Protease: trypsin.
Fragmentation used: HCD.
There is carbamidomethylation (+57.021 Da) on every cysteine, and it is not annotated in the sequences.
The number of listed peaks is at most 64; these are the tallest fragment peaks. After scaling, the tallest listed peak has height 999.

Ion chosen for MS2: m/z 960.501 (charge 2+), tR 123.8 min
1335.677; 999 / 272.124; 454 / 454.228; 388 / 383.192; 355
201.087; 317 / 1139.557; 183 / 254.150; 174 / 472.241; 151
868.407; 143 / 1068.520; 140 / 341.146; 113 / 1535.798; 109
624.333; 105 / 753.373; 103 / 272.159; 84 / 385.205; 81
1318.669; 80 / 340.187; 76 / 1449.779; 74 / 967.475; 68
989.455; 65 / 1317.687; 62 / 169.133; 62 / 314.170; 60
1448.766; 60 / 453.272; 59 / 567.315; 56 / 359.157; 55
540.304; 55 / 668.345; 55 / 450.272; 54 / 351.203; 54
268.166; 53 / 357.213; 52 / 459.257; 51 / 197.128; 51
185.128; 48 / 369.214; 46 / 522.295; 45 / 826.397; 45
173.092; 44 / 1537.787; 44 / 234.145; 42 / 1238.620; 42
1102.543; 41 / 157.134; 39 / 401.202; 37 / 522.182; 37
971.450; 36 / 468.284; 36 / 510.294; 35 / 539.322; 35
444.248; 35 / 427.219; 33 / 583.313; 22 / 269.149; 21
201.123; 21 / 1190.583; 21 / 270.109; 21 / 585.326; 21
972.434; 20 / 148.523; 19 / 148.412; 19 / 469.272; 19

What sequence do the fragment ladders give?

Charge 2+ and m/z 960.501 put the neutral mass of the precursor at 1918.987 Da.

The y ladder begins at 19.018 (water plus a proton) and is read from the C-terminus:
y2 234.145: +215.127 = possibly K + S (order not shown)
y4 510.294: +276.149 = possibly L/I + Y (order not shown)
y5 624.333: +114.039 = N
y6 753.373: +129.040 = E
y7 868.407: +115.034 = D
y8 967.475: +99.068 = V
y9 1068.520: +101.045 = T
y10 1139.557: +71.037 = A
y11 1238.620: +99.063 = V
y12 1335.677: +97.057 = P
y13 1448.766: +113.089 = L/I
y14 1535.798: +87.032 = S
Subtract the last y ion from the whole peptide (MH+): 384.20 = a gap (residues unknown)

b ladder (N-terminus first), start = proton (1.007):
b2 201.087: +200.080 = possibly A + E (order not shown)
b3 272.124: +71.037 = A
b4 385.205: +113.081 = L/I
b5 472.241: +87.036 = S
b6 585.326: +113.085 = L/I

That gives [gap 200.080]ALSLPVATVDEN[gap 276.149][gap 215.127]; these steps do not settle the rest. L is written for L/I.

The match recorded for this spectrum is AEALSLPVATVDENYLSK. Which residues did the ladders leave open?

200.080: AE, 200.080 by calculation
276.149: YL, 276.147 by calculation
215.127: SK, 215.127 by calculation
The peptide's calculated mass is 1918.989 Da.

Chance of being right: 0.99
Annotated peaks: [(234.145, "y2"), (510.294, "y4"), (624.333, "y5"), (753.373, "y6"), (868.407, "y7"), (967.475, "y8"), (1068.520, "y9"), (1139.557, "y10"), (1238.620, "y11"), (1335.677, "y12"), (668.345, "y12^2"), (1448.766, "y13"), (1535.798, "y14"), (201.087, "b2"), (272.124, "b3"), (385.205, "b4"), (472.241, "b5"), (585.326, "b6"), (1317.687, "y12-18"), (1318.669, "y12-17"), (454.228, "b5-18"), (567.315, "b6-18"), (173.092, "a2"), (357.213, "a4"), (444.248, "a5"), (157.134, "int. AL-28"), (169.133, "int. PV-28"), (185.128, "int. AL"), (197.128, "int. PV"), (201.123, "int. LS"), (254.150, "int. ALS-18"), (268.166, "int. PVA"), (272.159, "int. ALS"), (314.170, "int. EAL"), (369.214, "int. PVAT"), (401.202, "int. EALS"), (468.284, "int. PVATV"), (522.182, "int. DENY"), (1449.779, "y13 M+1")]